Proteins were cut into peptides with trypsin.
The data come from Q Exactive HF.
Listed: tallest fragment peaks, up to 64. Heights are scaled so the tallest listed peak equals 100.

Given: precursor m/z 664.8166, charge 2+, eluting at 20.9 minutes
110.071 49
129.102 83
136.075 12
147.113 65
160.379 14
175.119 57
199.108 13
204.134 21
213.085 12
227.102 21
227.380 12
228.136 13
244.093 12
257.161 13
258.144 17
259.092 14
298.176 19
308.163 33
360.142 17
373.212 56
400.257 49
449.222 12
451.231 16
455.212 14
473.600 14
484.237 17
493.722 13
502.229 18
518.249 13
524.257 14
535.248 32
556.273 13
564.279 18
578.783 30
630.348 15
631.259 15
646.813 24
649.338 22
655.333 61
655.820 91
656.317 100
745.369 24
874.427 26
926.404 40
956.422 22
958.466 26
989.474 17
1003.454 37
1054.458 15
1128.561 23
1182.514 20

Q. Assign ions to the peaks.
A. 656.317 -> p-H2O++ 13C, 655.820 -> p-H2O++, 129.102 -> y1-H2O, 147.113 -> y1, 373.212 -> y3, 1003.454 -> y8, 308.163 -> b3-H2O, 874.427 -> y7, 745.369 -> y6, 956.422 -> b8, 1182.514 -> b10, 298.176 -> a3, 502.229 -> y8++, 484.237 -> y4-H2O, 258.144 -> y2-H2O, 630.348 -> y5, 455.212 -> b4, 493.722 -> y8-NH3++, 213.085 -> b2

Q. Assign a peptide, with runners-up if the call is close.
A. [Gln->pyro-Glu]-QTIEEDKEPEK
Confidence: confident, 99%

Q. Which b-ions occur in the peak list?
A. b2, b4, b8 and b10.